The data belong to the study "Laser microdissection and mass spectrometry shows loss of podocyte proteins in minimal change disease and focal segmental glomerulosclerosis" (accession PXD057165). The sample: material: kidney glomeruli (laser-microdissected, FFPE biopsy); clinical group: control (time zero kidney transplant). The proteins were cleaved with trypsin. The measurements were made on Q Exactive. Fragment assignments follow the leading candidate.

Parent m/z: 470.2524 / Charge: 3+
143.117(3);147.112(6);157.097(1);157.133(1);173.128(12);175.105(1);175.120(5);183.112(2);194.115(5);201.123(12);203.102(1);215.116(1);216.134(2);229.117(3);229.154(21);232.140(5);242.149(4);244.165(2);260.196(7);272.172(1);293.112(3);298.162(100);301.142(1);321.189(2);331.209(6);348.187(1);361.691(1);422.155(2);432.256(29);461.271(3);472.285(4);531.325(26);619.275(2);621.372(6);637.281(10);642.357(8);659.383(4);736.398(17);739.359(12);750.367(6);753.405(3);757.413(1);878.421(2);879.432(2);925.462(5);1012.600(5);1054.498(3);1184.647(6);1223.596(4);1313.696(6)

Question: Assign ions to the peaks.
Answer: 175.120: y(1); 232.140: y(2); 331.209: y(3); 432.256: y(4); 531.325: y(5); 659.383: y(6); 216.134: b(2); 637.281: b(5); 750.367: b(6); 878.421: b(7); 215.116: y(2)-NH3; 642.357: y(6)-NH3; 321.189: y(6)-H2O++; 619.275: b(5)-H2O; 422.155: internal YEE

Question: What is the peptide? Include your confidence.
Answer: SKYEELQVTVGR
Conf.: very strong
Other possibilities: none found

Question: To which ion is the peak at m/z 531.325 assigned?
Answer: The peak at m/z 531.325 is y(5): the last 5 residues (VTVGR), charge 1+.

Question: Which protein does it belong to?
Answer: Keratin, type II cytoskeletal 2 epidermal (KRT2, P35908), residues 373 to 384.

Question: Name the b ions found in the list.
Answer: b2, b5, b6 and b7.

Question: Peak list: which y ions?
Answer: y1, y2, y3, y4, y5 and y6.